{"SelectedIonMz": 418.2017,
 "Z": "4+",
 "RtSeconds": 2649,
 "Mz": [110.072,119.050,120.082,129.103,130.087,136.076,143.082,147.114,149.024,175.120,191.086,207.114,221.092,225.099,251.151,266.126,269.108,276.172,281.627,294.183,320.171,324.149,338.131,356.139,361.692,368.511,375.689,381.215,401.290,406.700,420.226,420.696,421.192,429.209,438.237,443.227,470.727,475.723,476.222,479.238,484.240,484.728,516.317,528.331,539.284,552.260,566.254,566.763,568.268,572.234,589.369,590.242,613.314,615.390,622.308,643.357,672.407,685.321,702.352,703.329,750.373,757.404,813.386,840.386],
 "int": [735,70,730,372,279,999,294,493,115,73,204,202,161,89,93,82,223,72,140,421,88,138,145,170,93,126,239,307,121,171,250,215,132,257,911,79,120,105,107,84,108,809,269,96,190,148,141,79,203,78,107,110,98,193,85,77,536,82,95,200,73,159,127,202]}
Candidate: SMHSFLHQYTGSFK
Chance of being right: 0.99
Runners-up: none in contention
Modifications: none
Precursor mass error: +3.5 ppm
Explained intensity: 67%
Protein match: Cyclin-dependent kinase 17 (CDK17, Q00537)
Protein positions: 53-66
Organism: Homo sapiens
Peak annotations: Y immonium = 136.076 | y(4) = 438.237 | b(8) 2+ = 484.728 | H immonium = 110.072 | F immonium = 120.082 | y(1) = 147.114 | y(2) = 294.183 | y(1)-H2O = 129.103 | y(3) = 381.215 | y(1)-NH3 = 130.087 | y(4)-H2O = 420.226 | MH internal = 269.108 | b(7) 2+ = 420.696 | a(2) = 191.086 | b(7) = 840.386 | b(6) = 703.329 | y(5) = 539.284 | y(7)-H2O 2+ = 406.700 | b(3) = 356.139 | b(3)-H2O = 338.131 | b(9) 2+ = 566.254 | y(7)-NH3 = 813.386 | b(5) = 590.242 | y(8) 2+ = 484.240 | b(8)-H2O 2+ iso1 = 476.222 | b(8)-H2O 2+ = 475.723 | y(6) = 702.352 | LH internal = 251.151 | HS internal = 225.099 | HQ internal = 266.126 | b(6)-H2O = 685.321 | b(5)-H2O = 572.234 | y(2)-H2O = 276.172

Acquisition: The sample originates from Homo sapiens. Ion dissociation was performed by HCD.